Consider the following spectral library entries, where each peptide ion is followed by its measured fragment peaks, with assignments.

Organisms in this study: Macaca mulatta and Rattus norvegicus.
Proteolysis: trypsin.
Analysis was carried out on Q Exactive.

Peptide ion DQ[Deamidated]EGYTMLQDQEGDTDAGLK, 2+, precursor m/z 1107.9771
#1 157.097, 22.5
#2 168.065, 10.5
#3 169.097, 11.8
#4 175.119, 10.5
#5 187.071, 12.7 "EG internal"
#6 201.086, 27.8
#7 201.123, 22.2
#8 204.085, 38.5
#9 211.143, 10.6
#10 217.081, 26.9 "a2"
#11 227.065, 11.2 "b2-H2O"
#12 240.134, 10.0
#13 241.081, 27.5 "Q[Deamidated]E-H2O internal"
#14 244.092, 20.4 "QD internal"
#15 245.075, 48.4 "b2"
#16 258.144, 23.3
#17 259.092, 22.5 "Q[Deamidated]E internal"
#18 274.092, 11.3
#19 276.154, 26.9
#20 280.165, 12.6
#21 307.105, 29.4
#22 317.217, 22.4 "y3"
#23 339.077, 42.7
#24 388.254, 46.4 "y4"
#25 413.125, 11.5 "b4-H2O"
#26 431.141, 27.1 "b4"
#27 433.170, 11.0
#28 472.275, 30.6
#29 503.282, 22.5 "y5"
#30 543.286, 12.3
#31 545.306, 9.9
#32 548.203, 10.9
#33 559.273, 47.3
#34 597.404, 10.8
#35 604.325, 43.3 "y6"
#36 628.294, 10.8
#37 677.239, 10.0 "b6-H2O"
#38 695.254, 12.4 "b6"
#39 741.373, 24.5
#40 776.379, 60.9 "y8"
#41 808.283, 10.6 "b7-H2O"
#42 856.403, 11.9
#43 905.419, 39.3 "y9"
#44 1016.445, 35.5 "y10-NH3"
#45 1026.506, 21.4
#46 1033.481, 26.0 "y10"
#47 1073.605, 35.4
#48 1141.539, 22.6
#49 1143.550, 18.6
#50 1148.502, 84.0 "y11"
#51 1239.520, 11.0
#52 1242.570, 21.2
#53 1258.549, 22.9 "y12-H2O"
#54 1259.542, 66.2 "y12-NH3"
#55 1276.568, 56.9 "y12"
#56 1354.605, 18.8
#57 1371.650, 10.3 "y13-H2O"
#58 1389.651, 100.0 "y13"
#59 1497.753, 41.4
#60 1520.683, 55.8 "y14"
#61 1595.704, 24.6
#62 1621.740, 62.5 "y15"
#63 1622.722, 49.0
#64 1640.723, 11.2
Certainty: fairly confident

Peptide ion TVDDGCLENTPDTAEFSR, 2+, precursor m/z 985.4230
#1 138.054, 3.4
#2 173.128, 45.2 "a2"
#3 175.118, 13.4 "y1"
#4 183.112, 3.3 "b2-H2O"
#5 201.122, 14.6 "b2"
#6 243.132, 3.6 "LE internal"
#7 262.150, 5.0 "y2"
#8 300.118, 4.4
#9 316.149, 3.9 "b3"
#10 391.090, 12.6 "DDGC internal"
#11 409.218, 16.0 "y3"
#12 429.161, 3.7
#13 458.167, 3.6
#14 470.187, 4.7 "b5-H2O"
#15 478.247, 3.3
#16 538.262, 4.7 "y4"
#17 573.194, 5.8 "b6-H2O"
#18 591.202, 5.9 "b6"
#19 609.297, 10.9 "y5"
#20 686.281, 4.2 "b7-H2O"
#21 710.346, 36.2 "y6"
#22 789.396, 6.6
#23 815.340, 3.7
#24 825.380, 3.9 "y7"
#25 839.869, 5.3
#26 896.409, 4.7
#27 904.415, 4.7 "y8-H2O"
#28 921.512, 4.8
#29 922.421, 100.0 "y8"
#30 1023.459, 26.6 "y9"
#31 1119.514, 6.0 "y10-H2O"
#32 1120.495, 17.9 "y10-NH3"
#33 1137.514, 67.8 "y10"
#34 1248.541, 12.9 "y11-H2O"
#35 1266.555, 40.8 "y11"
#36 1379.639, 26.7 "y12"
#37 1482.667, 4.6 "y13"
#38 1539.663, 13.2 "y14"
#39 1540.708, 4.7
#40 1654.701, 6.6 "y15"
#41 1769.737, 11.8 "y16"
#42 1814.762, 4.3
#43 1815.820, 4.9
Certainty: confident

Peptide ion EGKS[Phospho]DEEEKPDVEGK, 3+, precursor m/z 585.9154
#1 129.102, 100.0 "y1-H2O"
#2 130.086, 12.2 "y1-NH3"
#3 136.061, 5.6
#4 147.113, 12.0 "y1"
#5 152.057, 7.3
#6 159.076, 5.6 "a2"
#7 175.119, 7.3
#8 186.123, 7.4 "y2-H2O"
#9 187.107, 2.3 "y2-NH3"
#10 195.113, 4.3
#11 200.139, 6.4
#12 204.134, 25.0 "y2"
#13 213.087, 8.5
#14 240.134, 14.8
#15 258.145, 6.8
#16 259.092, 2.3
#17 272.171, 4.3
#18 276.155, 7.4
#19 284.123, 6.7
#20 296.124, 2.3
#21 297.155, 6.0 "b3-H2O"
#22 312.155, 4.4 "PDV internal"
#23 315.166, 6.5 "b3"
#24 322.665, 7.6 "y6^2+"
#25 333.176, 4.2 "y3"
#26 341.181, 2.2 "KPD internal"
#27 371.238, 2.3
#28 387.182, 7.2
#29 405.196, 4.7
#30 432.247, 7.4 "y4"
#31 441.196, 6.6 "PDVE internal"
#32 458.717, 6.9
#33 470.225, 2.2 "EKPD internal"
#34 481.203, 6.0
#35 493.223, 2.1
#36 502.234, 5.3
#37 504.263, 7.0
#38 516.232, 2.1 "EEEK internal"
#39 527.262, 3.9
#40 527.759, 4.9
#41 536.268, 22.5
#42 536.776, 12.1
#43 547.263, 7.0
#44 569.289, 5.3
#45 579.912, 5.9 "prec-H2O^3+"
#46 580.259, 2.3
#47 592.241, 2.2
#48 610.244, 4.1
#49 615.295, 2.1
#50 626.314, 4.5 "y6-H2O"
#51 633.307, 14.9
#52 644.323, 52.1 "y6"
#53 672.300, 7.1 "y12-H3PO4^2+"
#54 700.289, 2.2
#55 701.293, 5.2
#56 721.280, 6.2 "y12^2+"
#57 732.375, 5.8
#58 739.289, 6.8
#59 772.414, 4.8 "y7"
#60 850.321, 2.4
#61 851.326, 4.1
#62 868.328, 8.2
#63 877.347, 2.1
#64 916.432, 7.4
Certainty: confident